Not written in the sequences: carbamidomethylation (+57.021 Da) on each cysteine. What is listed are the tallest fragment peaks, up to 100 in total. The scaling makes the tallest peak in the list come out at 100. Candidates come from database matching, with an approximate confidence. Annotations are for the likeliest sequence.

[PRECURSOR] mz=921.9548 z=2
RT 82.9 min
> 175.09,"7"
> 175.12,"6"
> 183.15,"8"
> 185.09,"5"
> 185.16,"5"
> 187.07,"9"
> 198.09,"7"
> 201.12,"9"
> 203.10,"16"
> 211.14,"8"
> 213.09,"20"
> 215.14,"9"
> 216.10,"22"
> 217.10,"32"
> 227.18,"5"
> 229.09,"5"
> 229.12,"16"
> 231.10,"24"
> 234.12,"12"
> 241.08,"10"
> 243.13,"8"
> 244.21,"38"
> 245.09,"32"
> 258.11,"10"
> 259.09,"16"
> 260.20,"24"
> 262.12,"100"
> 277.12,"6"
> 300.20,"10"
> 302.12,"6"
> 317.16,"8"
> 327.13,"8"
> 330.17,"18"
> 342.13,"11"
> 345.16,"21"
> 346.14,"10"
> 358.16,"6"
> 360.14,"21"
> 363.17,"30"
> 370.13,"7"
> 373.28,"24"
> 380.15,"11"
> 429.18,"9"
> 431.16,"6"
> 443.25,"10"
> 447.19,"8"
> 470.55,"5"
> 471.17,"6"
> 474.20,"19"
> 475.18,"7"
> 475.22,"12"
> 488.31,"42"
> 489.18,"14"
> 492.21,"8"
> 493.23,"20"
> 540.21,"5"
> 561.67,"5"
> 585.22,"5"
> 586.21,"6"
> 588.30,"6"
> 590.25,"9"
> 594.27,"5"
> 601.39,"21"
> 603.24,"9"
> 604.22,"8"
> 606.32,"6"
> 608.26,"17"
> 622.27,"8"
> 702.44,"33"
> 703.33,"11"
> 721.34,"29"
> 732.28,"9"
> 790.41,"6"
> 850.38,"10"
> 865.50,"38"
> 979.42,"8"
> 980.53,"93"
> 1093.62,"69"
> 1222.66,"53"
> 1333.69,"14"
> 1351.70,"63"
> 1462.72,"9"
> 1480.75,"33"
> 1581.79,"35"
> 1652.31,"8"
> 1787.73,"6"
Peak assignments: 260.20 = y2 +IK, 373.28 = y3 +I, 488.31 = y4 +D, 601.39 = y5 +I, 702.44 = y6 +T, 865.50 = y7 +Y, 980.53 = y8 +D, 1093.62 = y9 +I, 1222.66 = y10 +E, 1351.70 = y11 +E, 1480.75 = y12 +E, 1581.79 = y13 +T, 262.12 = b2 +FN, 363.17 = b3 +T, 492.21 = b4 +E, 1333.69 = y11-H2O, 1462.72 = y12-H2O, 245.09 = b2-NH3, 345.16 = b3-H2O, 346.14 = b3-NH3, 474.20 = b4-H2O, 475.18 = b4-NH3, 603.24 = b5-H2O, 604.22 = b5-NH3, 732.28 = b6-H2O, 234.12 = a2, 198.09 = int(NT-H2O), 201.12 = int(ID-CO), 203.10 = int(TE-CO), 213.09 = int(TE-H2O), 215.14 = int(TI), 216.10 = int(NT), 227.18 = int(II), 229.12 = int(ID), 231.10 = int(TE), 241.08 = int(EE-H2O), 243.13 = int(EI), 259.09 = int(EE), 330.17 = int(TID), 342.13 = int(TEE-H2O), 358.16 = int(EID), 360.14 = int(TEE), 380.15 = int(DYT), 443.25 = int(TIDI), 489.18 = int(TEEE), 493.23 = int(IDYT)
Likeliest peptide: FNTEEEIDYTIDIIK (99%)
Mods: none
Formula: C83H127N17O30
Theoretical neutral mass: 1841.8935 Da
Matched intensity: 74%
Bonds covered: 12 of 14
Protein's organism: Entamoeba histolytica
Precursor neutral mass: 1841.895 Da

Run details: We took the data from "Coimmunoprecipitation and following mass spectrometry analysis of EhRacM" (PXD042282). The sample was taken from Entamoeba histolytica HM-1:IMSS. Conditions of this sample: strain: HM-1:IMSS; material: trophozoites; genotype: HA-EhRacM overexpression; treatment: DSP crosslinking; medium: BIS medium; extract: anti-HA co-immunoprecipitation eluate. The digest was prepared with trypsin. Data acquired on Orbitrap Fusion Lumos.